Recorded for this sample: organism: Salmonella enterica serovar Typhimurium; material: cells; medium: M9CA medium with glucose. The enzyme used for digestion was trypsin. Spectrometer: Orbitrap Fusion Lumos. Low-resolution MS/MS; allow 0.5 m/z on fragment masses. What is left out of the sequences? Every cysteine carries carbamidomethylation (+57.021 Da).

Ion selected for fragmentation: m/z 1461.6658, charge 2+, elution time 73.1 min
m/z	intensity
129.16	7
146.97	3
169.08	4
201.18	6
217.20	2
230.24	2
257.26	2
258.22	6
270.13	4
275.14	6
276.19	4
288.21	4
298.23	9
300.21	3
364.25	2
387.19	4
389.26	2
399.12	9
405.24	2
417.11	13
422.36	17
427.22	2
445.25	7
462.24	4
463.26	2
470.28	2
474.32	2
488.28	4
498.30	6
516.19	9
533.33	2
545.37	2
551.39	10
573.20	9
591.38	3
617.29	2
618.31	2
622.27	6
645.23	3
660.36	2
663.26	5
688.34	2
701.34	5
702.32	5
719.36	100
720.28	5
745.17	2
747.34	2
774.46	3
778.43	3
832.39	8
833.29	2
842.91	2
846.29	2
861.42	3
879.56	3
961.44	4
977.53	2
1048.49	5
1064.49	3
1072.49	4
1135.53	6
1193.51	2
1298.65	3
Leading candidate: ESAEVFDTKGEESDVYSSEIPAEFQK via the M+1 peak
Probability correct: 90%
Modifications: none
Formula: C127H189N29O50
Calculated mass: 2920.3138 Da
Intensity explained: 71%
Order taken from the database: E1-A3, T8-G10, E12-V15
Peak labels:
ion	m/z
y1-H2O	129.16
y1	146.97
b3-H2O	270.13
y2	275.14
b3	288.21
b4-H2O	399.12
y3-NH3	405.24
b4	417.11
y3	422.36
a5	488.28
b5-H2O	498.30
b5	516.19
y4-H2O	533.33
y4	551.39
y5	622.27
b6-H2O	645.23
b6	663.26
y6-H2O	701.34
y6	719.36
y6 isotope	720.28
b7	778.43
y7	832.39
y7 isotope	833.29
b8-H2O	861.42
y8	961.44
y9	1048.49
b10	1064.49
y19++	1072.49
y10	1135.53
b11	1193.51
y11	1298.65